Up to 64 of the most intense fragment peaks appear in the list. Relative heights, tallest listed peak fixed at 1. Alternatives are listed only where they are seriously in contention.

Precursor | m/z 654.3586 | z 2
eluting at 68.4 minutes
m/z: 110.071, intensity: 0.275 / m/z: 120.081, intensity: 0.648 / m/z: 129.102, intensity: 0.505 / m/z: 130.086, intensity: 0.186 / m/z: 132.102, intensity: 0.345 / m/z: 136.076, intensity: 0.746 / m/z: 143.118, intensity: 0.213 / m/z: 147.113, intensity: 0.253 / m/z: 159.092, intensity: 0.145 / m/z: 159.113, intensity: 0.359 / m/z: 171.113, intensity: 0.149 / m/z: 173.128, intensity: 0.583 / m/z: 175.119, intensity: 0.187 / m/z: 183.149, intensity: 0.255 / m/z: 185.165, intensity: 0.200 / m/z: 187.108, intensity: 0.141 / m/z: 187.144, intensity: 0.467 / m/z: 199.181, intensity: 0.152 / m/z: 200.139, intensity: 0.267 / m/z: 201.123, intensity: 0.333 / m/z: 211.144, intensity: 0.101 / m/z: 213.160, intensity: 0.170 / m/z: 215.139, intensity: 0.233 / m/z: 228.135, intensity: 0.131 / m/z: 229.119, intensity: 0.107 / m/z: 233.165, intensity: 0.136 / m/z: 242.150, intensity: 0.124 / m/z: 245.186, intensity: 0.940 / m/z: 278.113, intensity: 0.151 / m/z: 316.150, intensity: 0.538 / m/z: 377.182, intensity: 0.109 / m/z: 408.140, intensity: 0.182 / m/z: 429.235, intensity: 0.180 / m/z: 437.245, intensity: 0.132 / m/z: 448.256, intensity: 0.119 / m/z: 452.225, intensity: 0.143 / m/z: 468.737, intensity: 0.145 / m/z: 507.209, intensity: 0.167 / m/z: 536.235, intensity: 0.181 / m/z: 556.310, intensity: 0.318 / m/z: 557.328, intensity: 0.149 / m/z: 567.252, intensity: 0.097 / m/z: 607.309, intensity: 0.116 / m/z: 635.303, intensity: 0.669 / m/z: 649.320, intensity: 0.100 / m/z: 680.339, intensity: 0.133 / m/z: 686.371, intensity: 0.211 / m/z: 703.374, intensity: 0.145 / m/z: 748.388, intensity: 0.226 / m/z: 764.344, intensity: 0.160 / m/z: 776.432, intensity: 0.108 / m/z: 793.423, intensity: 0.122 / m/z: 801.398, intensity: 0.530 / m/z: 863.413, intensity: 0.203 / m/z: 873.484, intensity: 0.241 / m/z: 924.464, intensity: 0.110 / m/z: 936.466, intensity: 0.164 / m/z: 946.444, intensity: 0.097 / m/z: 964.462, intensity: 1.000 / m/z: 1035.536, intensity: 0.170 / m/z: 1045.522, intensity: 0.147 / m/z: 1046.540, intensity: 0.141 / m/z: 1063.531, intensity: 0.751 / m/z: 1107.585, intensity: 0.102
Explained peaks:
m/z 132.102: y1
m/z 136.076: Imm-Y
m/z 173.128: a2
m/z 185.165: internal-VI-CO
m/z 201.123: b2
m/z 213.160: internal-VI
m/z 229.119: internal-LD
m/z 245.186: y2
m/z 316.150: b3
m/z 408.140: internal-EDY
m/z 429.235: b4
m/z 507.209: internal-EDYV
m/z 536.235: internal-KEDY
m/z 557.328: b5
m/z 686.371: b6
m/z 801.398: b7
m/z 936.466: a8
m/z 946.444: b8-H2O
m/z 964.462: b8
m/z 1035.536: a9
m/z 1045.522: b9-H2O
m/z 1063.531: b9
m/z 1107.585: y9
Peptide: SLDLKEDYVIL (confident, 99%)
Formula: C60H98N12O20
Calculated monoisotopic mass: 1306.7020 Da
Matched intensity: 48%
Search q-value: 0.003
Cleavage: one end was not made by the enzyme

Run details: Protein digestion was performed with trypsin. The mass spectrometer used was Orbitrap Exploris 480, with HCD as the fragmentation method.